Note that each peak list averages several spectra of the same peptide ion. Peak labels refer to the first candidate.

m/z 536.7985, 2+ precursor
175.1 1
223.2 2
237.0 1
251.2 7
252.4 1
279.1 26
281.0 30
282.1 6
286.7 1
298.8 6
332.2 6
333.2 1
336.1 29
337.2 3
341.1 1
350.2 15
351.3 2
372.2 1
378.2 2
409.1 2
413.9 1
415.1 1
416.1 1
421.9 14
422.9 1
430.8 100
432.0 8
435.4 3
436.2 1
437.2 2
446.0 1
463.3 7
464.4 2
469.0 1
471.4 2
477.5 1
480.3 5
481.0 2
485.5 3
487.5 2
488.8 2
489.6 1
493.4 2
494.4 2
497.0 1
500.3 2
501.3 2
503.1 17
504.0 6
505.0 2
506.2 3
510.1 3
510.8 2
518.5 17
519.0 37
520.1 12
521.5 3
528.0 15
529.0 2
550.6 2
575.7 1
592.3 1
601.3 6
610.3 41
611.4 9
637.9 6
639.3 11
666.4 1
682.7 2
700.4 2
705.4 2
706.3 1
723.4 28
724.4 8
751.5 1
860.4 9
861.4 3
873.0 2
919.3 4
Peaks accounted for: 332.2 is b3-H2O; 350.2 is b3; 351.3 is b3+i; 409.1 is y3; 421.9 is y7-H2O²⁺; 430.8 is y7²⁺; 435.4 is a4; 463.3 is b4; 464.4 is b4+i; 480.3 is y8²⁺; 506.2 is y4-NH3; 528.0 is p-H2O²⁺; 610.3 is y5; 611.4 is y5+i; 723.4 is y6; 724.4 is y6+i; 860.4 is y7; 861.4 is y7+i
Rank 1: LVHLSNSFR
Reliability: near certain
Formula: C48H77N15O13
Explained intensity: 47%
Residues the ladder does not order: S5-N6, S7-R9

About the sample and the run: The biological source of the sample is Schizosaccharomyces pombe. Dissociation method: CID. Fragment tolerance: 0.5 m/z.